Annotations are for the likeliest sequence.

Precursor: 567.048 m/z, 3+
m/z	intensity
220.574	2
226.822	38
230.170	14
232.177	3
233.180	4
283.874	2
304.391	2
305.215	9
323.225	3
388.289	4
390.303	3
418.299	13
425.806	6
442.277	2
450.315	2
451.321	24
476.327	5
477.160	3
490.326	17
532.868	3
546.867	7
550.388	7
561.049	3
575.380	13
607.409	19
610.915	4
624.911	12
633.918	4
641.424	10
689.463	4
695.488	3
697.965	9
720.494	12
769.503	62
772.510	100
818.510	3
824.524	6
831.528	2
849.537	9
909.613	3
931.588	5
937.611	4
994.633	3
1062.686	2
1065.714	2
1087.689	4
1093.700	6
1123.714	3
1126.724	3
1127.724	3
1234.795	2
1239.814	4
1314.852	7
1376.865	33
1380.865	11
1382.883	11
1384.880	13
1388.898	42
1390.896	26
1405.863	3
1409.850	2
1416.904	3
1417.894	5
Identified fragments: cleaved tag 305.215 | a1 390.303 | b1 418.299 | b2²⁺ 425.806 | y1 451.321 | b3²⁺ 490.326 | b4²⁺ 546.867 | y2 550.388 | parent-H2O³⁺ 561.049 | b5²⁺ 575.380 | y3 607.409 | b6²⁺ 624.911 | y6²⁺ 641.424 | y4 720.494 | y5-H2O 831.528 | y5 849.537
Top candidate: [+304.2071]-LK[+304.2071]ELGVK[+304.2071] - 99%
PTMs: a TMTpro tag on the N-terminus, a TMTpro tag on K2 and a TMTpro tag on K7 | Calculated mass: 1698.1225 Da | Intensity explained: 25% | Cleavages seen: 6 of 6 | Source protein: UDP-N-acetylmuramate--L-alanine ligase (murC, P61676) | Observed mass: 1698.122 Da | Residues whose order the peaks leave open: none

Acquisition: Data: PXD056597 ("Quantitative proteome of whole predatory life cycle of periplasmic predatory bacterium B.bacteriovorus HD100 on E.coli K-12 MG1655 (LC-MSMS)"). The sample originates from Bdellovibrio bacteriovorus HD100. Experimental condition: strain: HD100 and K-12 MG1655; material: cell pellet; genotype: wild type; medium: Ca/HEPES buffer. Protein cleavage by trypsin. Data were collected on Orbitrap Fusion Lumos.